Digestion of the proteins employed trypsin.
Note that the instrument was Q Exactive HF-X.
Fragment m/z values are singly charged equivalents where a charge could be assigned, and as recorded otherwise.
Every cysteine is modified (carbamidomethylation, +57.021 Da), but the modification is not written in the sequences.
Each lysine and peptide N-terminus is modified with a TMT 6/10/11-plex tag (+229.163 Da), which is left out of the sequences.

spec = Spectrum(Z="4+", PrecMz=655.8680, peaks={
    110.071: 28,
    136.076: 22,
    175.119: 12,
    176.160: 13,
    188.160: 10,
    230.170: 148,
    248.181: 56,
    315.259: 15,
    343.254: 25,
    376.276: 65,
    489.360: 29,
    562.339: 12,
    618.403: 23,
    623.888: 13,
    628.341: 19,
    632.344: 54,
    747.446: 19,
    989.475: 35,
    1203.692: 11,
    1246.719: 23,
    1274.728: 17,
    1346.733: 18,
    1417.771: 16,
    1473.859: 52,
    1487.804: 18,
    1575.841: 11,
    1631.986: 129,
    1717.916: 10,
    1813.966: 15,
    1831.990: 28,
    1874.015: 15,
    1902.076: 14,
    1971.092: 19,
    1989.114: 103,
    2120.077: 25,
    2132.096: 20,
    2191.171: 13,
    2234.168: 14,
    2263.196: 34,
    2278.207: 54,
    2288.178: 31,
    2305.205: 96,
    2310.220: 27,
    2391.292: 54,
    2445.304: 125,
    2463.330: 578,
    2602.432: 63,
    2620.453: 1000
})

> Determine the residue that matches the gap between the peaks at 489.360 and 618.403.
Spacing 129.043 -> glutamate (E), residue mass 129.043.

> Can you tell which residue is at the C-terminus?
K (lysine).

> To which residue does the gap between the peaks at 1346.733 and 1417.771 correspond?
The peaks are 71.038 apart, matching alanine (A) with residue mass 71.037.

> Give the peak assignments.
376.28: y1 +K | 489.36: y2 +L | 618.40: y3 +E | 747.45: y4 +E | 1203.69: y9 | 1274.73: y10 +A | 1631.99: y11 +K | 1989.11: y14 +QND | 2191.17: y16 +SD | 2278.21: y17 +S | 343.25: b1 +L | 632.34: b4 +SSD | 989.48: b7 +QND | 1346.73: b8 +K | 1417.77: b9 +A | 1575.84: b11 +AS | 1717.92: b13 +AA | 1874.02: b14 +R | 2132.10: b16 +EE | 1971.09: y14-18 | 315.26: a1 | 2620.45: prec | 230.17: whole tag

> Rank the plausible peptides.
1. LSSDQNDKAASAAREELK (secure)

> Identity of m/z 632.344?
The annotation at m/z 632.344 is b4, which stands for the first 4 residues (LSSD), charge 1+.